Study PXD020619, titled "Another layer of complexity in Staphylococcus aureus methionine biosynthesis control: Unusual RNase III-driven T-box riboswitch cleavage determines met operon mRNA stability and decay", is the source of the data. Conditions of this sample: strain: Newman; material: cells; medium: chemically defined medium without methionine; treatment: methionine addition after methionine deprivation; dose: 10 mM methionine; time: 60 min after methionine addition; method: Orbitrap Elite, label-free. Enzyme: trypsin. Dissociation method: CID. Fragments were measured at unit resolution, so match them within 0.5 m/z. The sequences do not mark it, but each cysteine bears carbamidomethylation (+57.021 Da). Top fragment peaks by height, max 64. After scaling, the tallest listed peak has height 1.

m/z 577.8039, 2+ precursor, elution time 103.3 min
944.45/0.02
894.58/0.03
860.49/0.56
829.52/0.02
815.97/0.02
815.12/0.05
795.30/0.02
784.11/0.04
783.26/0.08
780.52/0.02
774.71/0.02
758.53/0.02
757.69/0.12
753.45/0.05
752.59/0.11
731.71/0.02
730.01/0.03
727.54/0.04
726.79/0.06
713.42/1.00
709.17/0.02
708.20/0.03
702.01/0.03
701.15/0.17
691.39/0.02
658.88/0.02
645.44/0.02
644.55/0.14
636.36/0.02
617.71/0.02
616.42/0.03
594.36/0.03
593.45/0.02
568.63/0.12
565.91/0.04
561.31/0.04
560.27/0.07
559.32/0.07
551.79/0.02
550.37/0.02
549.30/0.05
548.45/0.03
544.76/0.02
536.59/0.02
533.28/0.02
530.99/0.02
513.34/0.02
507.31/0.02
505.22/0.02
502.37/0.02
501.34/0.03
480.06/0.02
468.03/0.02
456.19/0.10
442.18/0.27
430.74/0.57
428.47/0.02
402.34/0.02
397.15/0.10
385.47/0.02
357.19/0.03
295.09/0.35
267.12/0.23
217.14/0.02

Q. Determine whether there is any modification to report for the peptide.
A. No, nothing to report.

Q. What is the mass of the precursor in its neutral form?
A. 1153.593 Da, which is the difference m/z − 1.00728 multiplied by 2.

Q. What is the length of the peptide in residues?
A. It contains 9 residues.

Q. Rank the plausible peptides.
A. {"FFFPDVQVR": "99%"}

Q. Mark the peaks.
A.
267.12 → a2
295.09 → b2
357.19 → y6^2
402.34 → y3
430.74 → y7^2
442.18 → b3
501.34 → y4
568.63 → precursor-18^2
616.42 → y5
713.42 → y6
860.49 → y7

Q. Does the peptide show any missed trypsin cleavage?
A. None present.

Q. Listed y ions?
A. y3, y4, y5, y6 and y7.

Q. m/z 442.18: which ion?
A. At m/z 442.18 the ion is b3, which denotes the first 3 residues (FFF), charge 1+.